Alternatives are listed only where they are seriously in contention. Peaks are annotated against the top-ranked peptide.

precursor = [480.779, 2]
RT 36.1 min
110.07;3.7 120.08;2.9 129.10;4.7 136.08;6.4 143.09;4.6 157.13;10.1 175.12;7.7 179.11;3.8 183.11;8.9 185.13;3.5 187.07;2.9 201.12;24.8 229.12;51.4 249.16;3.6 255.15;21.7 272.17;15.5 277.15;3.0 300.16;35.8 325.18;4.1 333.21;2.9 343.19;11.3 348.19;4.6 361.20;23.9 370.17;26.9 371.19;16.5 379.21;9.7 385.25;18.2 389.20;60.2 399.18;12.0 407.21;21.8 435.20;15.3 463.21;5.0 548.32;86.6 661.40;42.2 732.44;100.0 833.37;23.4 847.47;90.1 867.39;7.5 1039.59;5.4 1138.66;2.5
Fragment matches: y1 = 175.12, y2 = 272.17, y3 = 385.25, y4 = 548.32, y5 = 661.40, y6 = 732.44, y7 = 847.47, b2 = 229.12, b3 = 300.16, y2-NH3 = 255.15, a2 = 201.12, int. AL-CO = 157.13, int. AL = 185.13, int. DA = 187.07, int. LY-CO = 249.16, int. LY = 277.15, int. ALY = 348.19, imm Y = 136.08
Plausible peptides:
1) IDALYLPR, 0.99
Monoisotopic mass: 959.5440 Da
Explained intensity: 66%
Backbone bonds with an ion: 7 of 7
Order not shown by the fragments: none

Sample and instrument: Proteolysis was carried out with trypsin.